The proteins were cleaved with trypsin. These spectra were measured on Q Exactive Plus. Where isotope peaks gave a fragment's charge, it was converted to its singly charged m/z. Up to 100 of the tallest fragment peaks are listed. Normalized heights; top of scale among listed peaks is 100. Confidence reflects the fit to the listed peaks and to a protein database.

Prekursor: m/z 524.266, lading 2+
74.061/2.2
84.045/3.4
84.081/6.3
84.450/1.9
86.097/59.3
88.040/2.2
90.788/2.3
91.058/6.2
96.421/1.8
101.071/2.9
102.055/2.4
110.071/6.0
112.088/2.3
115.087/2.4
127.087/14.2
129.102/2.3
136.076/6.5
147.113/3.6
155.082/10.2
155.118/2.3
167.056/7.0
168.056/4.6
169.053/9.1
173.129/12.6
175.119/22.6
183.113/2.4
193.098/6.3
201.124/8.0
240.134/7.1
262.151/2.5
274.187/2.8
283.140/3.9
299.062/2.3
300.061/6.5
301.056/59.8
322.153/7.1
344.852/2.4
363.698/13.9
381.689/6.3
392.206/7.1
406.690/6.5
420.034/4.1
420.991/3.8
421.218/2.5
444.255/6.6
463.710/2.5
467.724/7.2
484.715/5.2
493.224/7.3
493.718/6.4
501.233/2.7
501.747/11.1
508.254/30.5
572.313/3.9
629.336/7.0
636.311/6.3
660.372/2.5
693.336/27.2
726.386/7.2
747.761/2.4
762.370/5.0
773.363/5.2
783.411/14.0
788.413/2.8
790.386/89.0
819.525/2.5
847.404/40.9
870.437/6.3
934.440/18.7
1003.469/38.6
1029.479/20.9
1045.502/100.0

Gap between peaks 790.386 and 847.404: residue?
Subtraction gives 57.018, which matches the residue mass of glycine (G) (57.021).

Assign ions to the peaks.
84.045: imm Q-NH3, 86.097: imm L/I, 101.071: imm Q, 112.088: imm R-NH3, 127.087: internal-GP-CO, 155.082: internal-GP, 173.129: a2, 175.119: y1, 183.113: b2-H2O, 201.124: b2, 240.134: b3-H2O, 283.140: internal-PGQ, 322.153: y2, 421.218: y3, 444.255: y4-CH4SO, 467.724: y9²⁺, 508.254: y4, 572.313: y5-CH4SO, 629.336: y6-CH4SO, 636.311: y5, 693.336: y6, 726.386: b8, 773.363: y7-NH3, 783.411: y8-CH4SO, 790.386: y7, 847.404: y8, 870.437: y9-CH4SO, 934.440: y9

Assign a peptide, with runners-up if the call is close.
LSGPGQSVM[+15.9949]R (high, 99%)

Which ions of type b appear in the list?
b2 and b8.

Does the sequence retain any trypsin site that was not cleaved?
No, none.

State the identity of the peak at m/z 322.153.
Identity of m/z 322.153: y2 - the last 2 residues (MR), charge 1+.

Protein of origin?
Scaffold protein FimL (fimL, Q9I2S3), residues 302 to 311.